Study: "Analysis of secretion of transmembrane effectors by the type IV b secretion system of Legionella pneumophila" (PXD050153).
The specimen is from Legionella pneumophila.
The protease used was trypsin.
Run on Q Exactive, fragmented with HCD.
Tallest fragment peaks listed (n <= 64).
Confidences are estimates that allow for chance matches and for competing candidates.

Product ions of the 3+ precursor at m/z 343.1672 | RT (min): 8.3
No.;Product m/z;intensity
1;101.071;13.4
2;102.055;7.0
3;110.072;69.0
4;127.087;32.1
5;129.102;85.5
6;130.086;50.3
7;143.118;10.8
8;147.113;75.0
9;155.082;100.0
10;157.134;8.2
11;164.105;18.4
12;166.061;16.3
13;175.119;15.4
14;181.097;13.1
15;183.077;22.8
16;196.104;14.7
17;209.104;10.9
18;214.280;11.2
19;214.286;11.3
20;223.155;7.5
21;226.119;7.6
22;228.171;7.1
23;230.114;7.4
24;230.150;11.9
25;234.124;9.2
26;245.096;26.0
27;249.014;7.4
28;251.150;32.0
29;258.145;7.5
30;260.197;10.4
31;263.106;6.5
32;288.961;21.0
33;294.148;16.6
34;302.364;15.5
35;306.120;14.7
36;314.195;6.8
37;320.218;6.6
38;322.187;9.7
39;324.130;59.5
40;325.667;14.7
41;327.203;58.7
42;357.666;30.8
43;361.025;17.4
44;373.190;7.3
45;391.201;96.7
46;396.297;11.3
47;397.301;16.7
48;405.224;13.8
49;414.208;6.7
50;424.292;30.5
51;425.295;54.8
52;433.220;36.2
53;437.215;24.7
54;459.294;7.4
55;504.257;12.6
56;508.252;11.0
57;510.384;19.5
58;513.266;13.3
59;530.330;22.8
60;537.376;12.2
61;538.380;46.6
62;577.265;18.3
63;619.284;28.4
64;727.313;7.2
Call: EAIHADPM[+15.9949]K (prob. 99%)
Mass error: -0.6 ppm
Matched intensity: 53%
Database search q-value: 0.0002
Order not fixed by the main ion series: E1-A2, A5-D6
Matched peaks: 391.20 [y3]; 129.10 [y1-H2O]; 147.11 [y1]; 110.07 [imm(H)]; 324.13 [HAD internal]; 327.20 [y3-CH4SO]; 130.09 [y1-NH3]; 433.22 [b4-H2O]; 357.67 [y6 2+]; 619.28 [b6-H2O]; 437.22 [IHAD internal]; 183.08 [b2-H2O]; 164.11 [y3-CH4SO 2+]; 577.27 [y5]; 294.15 [y2]; 196.10 [y3 2+]; 325.67 [y6-CH4SO 2+]; 513.27 [y5-CH4SO]; 504.26 [b5-H2O]; 230.15 [y2-CH4SO]; 322.19 [AIH internal]; 226.12 [b4 2+]; 373.19 [y3-H2O]; 102.06 [a1]; 414.21 [y7 2+]